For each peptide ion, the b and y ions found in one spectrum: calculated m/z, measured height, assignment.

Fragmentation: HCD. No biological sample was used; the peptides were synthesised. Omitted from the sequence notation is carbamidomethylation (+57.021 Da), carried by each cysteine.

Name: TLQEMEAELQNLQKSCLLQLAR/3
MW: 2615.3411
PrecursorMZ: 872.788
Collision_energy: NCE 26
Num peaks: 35
175.119 7 y1
215.139 29 b2
246.156 7 y2
343.198 16 b3
359.240 6 y3
472.240 20 b4
487.299 10 y4
544.816 8 y9++
600.383 8 y5
603.281 8 b5
608.845 6 y10++
665.387 3 y11++
713.467 8 y6
722.409 13 y12++
732.323 5 b6
786.438 22 y13++
803.360 3 b7
842.980 30 y14++
872.433 19 b15++
907.501 33 y15++
932.403 3 b8
943.020 68 y16++
960.530 11 y8
1007.541 84 y17++
1045.487 3 b9
1065.532 2 b18++
1073.061 82 y18++
1088.625 3 y9
1129.561 8 b19++
1137.583 100 y19++
1201.612 72 y20++
1216.683 5 y10
1258.154 2 y21++
1400.673 2 b12
1571.869 2 y13

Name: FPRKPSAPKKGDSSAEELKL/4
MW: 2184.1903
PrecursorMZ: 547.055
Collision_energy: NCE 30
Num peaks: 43
132.102 21 y1
260.197 38 y2
313.692 2 b5++
351.705 3 y6++
357.208 3 b6++
373.281 22 y3
379.901 4 b10+++
392.727 16 b7++
395.221 2 y7++
437.251 27 b12+++
438.737 2 y8++
441.253 3 b8++
466.261 13 b13+++
467.924 5 y13+++
495.272 26 b14+++
502.324 14 y4
505.301 7 b9++
518.951 37 b15+++
529.325 9 b4
552.965 17 y16+++
561.965 51 b16+++
569.348 4 b10++
604.979 100 b17+++
631.366 25 y5
642.674 50 b18+++
655.372 8 b12++
680.048 16 y19+++
685.372 7 b19+++
698.888 7 b13++
701.383 19 y13++
702.403 20 y6
736.901 4 y14++
742.404 11 b14++
777.923 15 b15++
780.417 3 y15++
784.446 12 b7
789.435 5 y7
828.944 3 y16++
842.444 19 b16++
876.467 8 y8
906.966 47 b17++
963.508 9 b18++
1048.516 3 y10

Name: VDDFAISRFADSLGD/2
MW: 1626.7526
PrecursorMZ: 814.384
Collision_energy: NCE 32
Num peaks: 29
134.045 20 y1
191.066 41 y2
215.103 36 b2
304.150 19 y3
330.130 100 b3
391.182 5 y4
452.730 5 b8++
477.198 10 b4
506.209 2 y5
526.264 2 b9++
548.235 32 b5
561.783 2 b10++
619.296 6 b11++
661.319 7 b6
662.812 5 b12++
748.351 1 b7
880.416 19 y8
904.452 23 b8
967.448 100 y9
1051.521 12 b9
1080.532 70 y10
1122.558 24 b10
1151.569 60 y11
1237.585 48 b11
1298.638 15 y12
1324.617 50 b12
1413.664 13 y13
1437.701 8 b13
1528.691 7 y14

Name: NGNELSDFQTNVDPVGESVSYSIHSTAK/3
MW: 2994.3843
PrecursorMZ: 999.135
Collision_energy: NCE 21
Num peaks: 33
286.115 8 b3
406.230 7 y4
415.157 34 b4
497.254 6 y9++
528.241 29 b5
543.289 7 y5
590.304 11 y11++
615.273 11 b6
683.336 21 y13++
730.300 12 b7
743.405 8 y7
781.396 64 y15++
838.910 40 y16++
877.369 8 b8
888.444 19 y17++
906.468 11 y8
945.466 19 y18++
995.989 65 y19++
1005.427 11 b9
1060.019 44 y20++
1092.568 13 y10
1106.475 7 b10
1133.553 27 y21++
1179.600 10 y11
1191.066 42 y22++
1234.582 100 y23++
1291.125 41 y24++
1308.643 6 y12
1319.586 18 b12
1355.646 21 y25++
1365.664 10 y13
1434.613 21 b13
1561.786 12 y15

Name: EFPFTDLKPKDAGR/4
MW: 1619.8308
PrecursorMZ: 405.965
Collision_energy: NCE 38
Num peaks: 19
175.119 42 y1
232.140 18 y2
273.653 2 y5++
277.118 3 b2
295.515 1 y8+++
303.178 53 y3
322.180 30 y6++
386.227 16 y7++
418.204 34 y4
440.227 8 b11+++
442.769 6 y8++
500.283 7 y9++
546.299 21 y5
550.807 9 y10++
624.341 4 y11++
643.352 100 y6
771.447 8 y7
884.531 4 y8
999.558 3 y9

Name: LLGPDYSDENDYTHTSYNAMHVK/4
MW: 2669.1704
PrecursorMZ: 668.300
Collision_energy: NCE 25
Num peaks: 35
147.113 9 y1
227.175 58 b2
246.181 6 y2
284.197 13 b3
350.184 3 y6++
383.240 6 y3
475.232 2 y8++
496.277 18 b5
514.281 11 y4
560.919 3 y14+++
585.318 13 y5
594.285 9 y10++
603.934 4 y15+++
642.276 3 y16+++
644.809 14 y11++
659.340 31 b6
671.287 8 y17+++
699.361 12 y6
725.641 6 y18+++
726.340 29 y12++
746.372 4 b7
783.854 25 y13++
796.334 38 y20+++
815.341 100 y21+++
840.875 39 y14++
861.399 12 b8
862.424 8 y7
905.397 17 y15++
949.456 6 y8
962.910 18 y16++
990.441 8 b9
1006.426 24 y17++
1050.504 5 y9
1087.958 9 y18++
1145.471 7 y19++

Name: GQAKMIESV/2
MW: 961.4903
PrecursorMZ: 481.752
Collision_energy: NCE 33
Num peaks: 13
118.086 76 y1
186.087 45 b2
205.118 100 y2
257.124 18 b3
334.161 4 y3
385.219 11 b4
516.260 32 b5
578.285 2 y5
629.344 28 b6
706.380 7 y6
758.387 20 b7
777.417 20 y7
845.419 10 b8

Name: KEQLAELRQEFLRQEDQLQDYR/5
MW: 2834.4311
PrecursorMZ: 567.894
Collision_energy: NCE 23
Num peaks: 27
175.119 3 y1
227.108 1 y3++
285.666 1 b5++
291.138 6 y4++
338.182 15 y2
347.680 6 y5++
386.203 1 b3
409.223 1 b10+++
453.209 28 y3
484.780 1 b8++
495.940 1 b12+++
499.287 3 b4
547.974 1 b13+++
581.268 48 y4
590.660 1 b14+++
613.330 4 b10++
633.674 5 b15+++
672.017 33 b16+++
686.865 3 b11++
694.352 7 y5
699.367 3 b6
714.703 100 b17+++
743.407 3 b12++
752.397 18 b18+++
795.084 1 b19+++
1007.521 1 b16++
1071.551 1 b17++

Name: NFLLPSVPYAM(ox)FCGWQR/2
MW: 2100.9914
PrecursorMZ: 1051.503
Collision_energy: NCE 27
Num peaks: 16
262.119 33 b2
303.178 2 y2
375.203 100 b3
488.287 23 b4
666.287 16 y10++
715.821 2 y11++
771.440 2 b7
807.863 43 y13++
864.405 11 y14++
1000.413 2 y7
1071.450 2 y8
1234.513 2 y9
1331.566 74 y10
1430.634 4 y11
1614.719 89 y13
1727.803 7 y14

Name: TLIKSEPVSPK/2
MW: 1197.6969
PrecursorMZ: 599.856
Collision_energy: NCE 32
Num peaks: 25
147.113 11 y1
215.139 100 b2
244.166 82 y2
328.223 12 b3
331.198 35 y3
385.226 2 b7++
430.266 2 y4
434.761 1 b8++
436.248 34 y8++
456.318 2 b4
478.277 1 b9++
492.790 40 y9++
526.803 1 b10++
527.319 43 y5
543.350 7 b5
549.332 10 y10++
656.361 11 y6
672.393 13 b6
743.393 93 y7
769.445 2 b7
868.514 5 b8
871.488 76 y8
955.546 11 b9
984.572 42 y9
1097.656 1 y10

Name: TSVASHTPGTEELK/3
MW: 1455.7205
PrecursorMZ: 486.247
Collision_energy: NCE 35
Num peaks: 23
147.113 43 y1
189.087 56 b2
260.197 35 y2
288.155 3 b3
292.145 4 b6++
359.193 1 b4
387.206 23 y7++
389.239 7 y3
437.729 3 y8++
506.259 21 y9++
518.282 6 y4
549.775 13 y10++
583.283 11 b6
585.293 33 y11++
619.330 6 y5
634.828 25 y12++
676.351 14 y6
678.344 21 y13++
773.404 100 y7
874.452 31 y8
1011.511 3 y9
1098.543 4 y10
1169.580 2 y11

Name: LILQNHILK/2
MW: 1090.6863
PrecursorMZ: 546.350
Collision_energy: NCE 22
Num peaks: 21
147.113 16 y1
227.175 65 b2
260.197 13 y2
340.259 10 b3
360.214 1 b6++
373.281 5 y3
376.724 1 y6++
416.756 1 b7++
433.266 100 y7++
468.318 3 b4
473.298 1 b8++
489.808 25 y8++
510.340 5 y4
582.361 2 b5
624.383 13 y5
719.420 5 b6
752.441 20 y6
832.504 7 b7
865.525 68 y7
945.588 10 b8
978.609 2 y8

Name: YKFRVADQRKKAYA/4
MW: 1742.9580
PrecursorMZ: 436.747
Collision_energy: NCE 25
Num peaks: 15
253.118 2 y2
292.166 3 b2
388.881 1 b9+++
432.756 100 y7++
435.918 1 y11+++
440.737 64 b7++
452.250 1 y4
474.277 1 b11+++
484.941 25 y12+++
497.956 4 b12+++
525.788 1 y9++
527.639 21 y13+++
552.311 5 b13+++
575.322 1 y10++
880.468 1 b7

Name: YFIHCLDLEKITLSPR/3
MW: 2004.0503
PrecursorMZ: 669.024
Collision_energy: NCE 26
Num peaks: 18
311.139 34 b2
359.204 8 y3
407.761 41 y7++
472.282 34 y8++
472.288 34 y4
528.824 37 y9++
561.282 7 b4
573.336 78 y5
686.420 71 y6
716.868 30 b11++
722.895 58 y12++
791.424 100 y13++
814.515 10 y7
847.967 62 y14++
921.501 7 y15++
949.424 24 b7
1062.508 10 b8
1191.550 43 b9